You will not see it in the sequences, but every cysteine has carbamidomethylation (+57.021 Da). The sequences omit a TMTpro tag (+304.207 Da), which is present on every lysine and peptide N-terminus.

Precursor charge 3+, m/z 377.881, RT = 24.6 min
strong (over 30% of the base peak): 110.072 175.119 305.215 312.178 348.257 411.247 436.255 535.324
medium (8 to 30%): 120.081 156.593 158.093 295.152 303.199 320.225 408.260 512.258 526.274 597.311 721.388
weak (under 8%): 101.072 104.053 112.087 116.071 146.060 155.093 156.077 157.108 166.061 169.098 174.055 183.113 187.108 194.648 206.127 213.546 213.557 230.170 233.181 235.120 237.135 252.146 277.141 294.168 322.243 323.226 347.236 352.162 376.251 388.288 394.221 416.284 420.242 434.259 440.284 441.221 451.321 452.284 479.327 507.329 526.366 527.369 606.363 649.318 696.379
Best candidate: MVADVHR 99%
PTMs: only the fixed ones
Elemental formula: C42[13C]7H83N13[15N]2O13S
Calculated mass: 1130.6191 Da
Cleavages seen: 6 of 6
Residues the ladder does not order: none
Matched peaks:
104.05: immonium M
110.07: immonium H
112.09: immonium R-NH3
156.59: y2++
157.11: y1-H2O
158.09: y1-NH3
175.12: y1
206.13: y3++
237.14: internal VH
294.17: y2-H2O
295.15: y2-NH3
305.22: cleaved tag
312.18: y2
352.16: internal DVH
394.22: y3-NH3
408.26: a1
411.25: y3
436.26: b1
507.33: a2
526.27: y4
535.32: b2
597.31: y5
606.36: b3
696.38: y6
721.39: b4

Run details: Sample species: Homo sapiens. The sample: material: cells; health: childhood B cell precursor acute lymphoblastic leukemia; extract: soluble protein after heat treatment; fraction: 55. Proteins were proteolysed with trypsin. Instrument and fragmentation method: Q Exactive HF, HCD.